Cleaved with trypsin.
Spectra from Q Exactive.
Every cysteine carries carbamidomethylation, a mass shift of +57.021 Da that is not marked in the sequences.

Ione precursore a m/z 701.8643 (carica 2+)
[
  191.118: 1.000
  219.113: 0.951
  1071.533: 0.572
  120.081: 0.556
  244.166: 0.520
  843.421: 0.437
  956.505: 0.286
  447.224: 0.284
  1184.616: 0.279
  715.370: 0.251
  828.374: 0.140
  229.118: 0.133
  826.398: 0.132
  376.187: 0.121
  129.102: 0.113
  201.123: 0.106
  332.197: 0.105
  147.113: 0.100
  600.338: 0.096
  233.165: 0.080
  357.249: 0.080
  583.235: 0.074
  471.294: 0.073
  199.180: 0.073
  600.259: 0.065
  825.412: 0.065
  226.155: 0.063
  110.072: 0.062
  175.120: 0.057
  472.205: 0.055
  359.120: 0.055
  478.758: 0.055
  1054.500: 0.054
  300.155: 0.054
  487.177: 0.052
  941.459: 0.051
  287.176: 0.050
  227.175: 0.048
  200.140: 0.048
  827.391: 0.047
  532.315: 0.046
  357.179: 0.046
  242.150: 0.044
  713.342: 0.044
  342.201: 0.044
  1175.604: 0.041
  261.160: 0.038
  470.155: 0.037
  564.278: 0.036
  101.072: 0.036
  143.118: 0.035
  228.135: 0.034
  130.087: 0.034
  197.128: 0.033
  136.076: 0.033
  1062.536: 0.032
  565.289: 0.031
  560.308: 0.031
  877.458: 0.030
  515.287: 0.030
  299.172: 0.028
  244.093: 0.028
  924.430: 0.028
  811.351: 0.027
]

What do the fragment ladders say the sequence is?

Precursor neutral mass is 1401.714 Da (m/z 701.8643, charge state 2+).

y ions read from the C-terminal end; the starting point is water plus a proton (19.018):
y1 147.113: +128.095 = K
y2 244.166: +97.053 = P
y3 357.249: +113.083 = L/I
y4 471.294: +114.045 = N
y5 600.338: +129.044 = E
y7 843.421: +243.083 = a gap that fits D + Q, or E + N, or G + W (order open)
y8 956.505: +113.084 = L/I
y9 1071.533: +115.028 = D
y10 1184.616: +113.083 = L/I
From the final y ion to the full peptide (MH+): 218.11 = a gap that fits A + F (order open)

b series, N-terminal residue first, counted from a proton (1.007):
b2 219.113: +218.106 = a gap that fits A + F (order open)
b3 332.197: +113.084 = L/I
b4 447.224: +115.027 = D
b5 560.308: +113.084 = L/I

Sequence with mass gaps: <218.106>LDL<243.083>ENLPK. L stands for leucine or isoleucine, which have the same mass.

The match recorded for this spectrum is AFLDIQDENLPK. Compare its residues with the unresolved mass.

AF accounts for the 218.106 gap (calc. 218.106).
QD accounts for the 243.083 gap (calc. 243.086).
Total: 1401.714 Da calculated, 1401.714 Da from the precursor.

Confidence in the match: very high
Ion assignments: a2 at 191.118, b2 at 219.113, y9 at 1071.533, F immonium at 120.081, y2 at 244.166, y7 at 843.421, y8 at 956.505, b4 at 447.224, y10 at 1184.616, internal-LD at 229.118, y7-NH3 at 826.398, internal-FLD at 376.187, y1-H2O at 129.102, internal-LD-CO at 201.123, b3 at 332.197, y1 at 147.113, y5 at 600.338, internal-FL-CO at 233.165, y3 at 357.249, y4 at 471.294, y7-H2O at 825.412, y2-H2O at 226.155, internal-DIQD at 472.205, internal-DEN at 359.120, y8^2+ at 478.758, y9-NH3 at 1054.500, internal-QDEN at 487.177, internal-NL-CO at 200.140, y7-NH3 M+1 at 827.391, a5 at 532.315, internal-DIQ at 357.179, internal-IQ at 242.150, internal-LDI at 342.201, internal-FL at 261.160, Q immonium at 101.072, internal-NL at 228.135, y1-NH3 at 130.087, b5 at 560.308, internal-QD at 244.093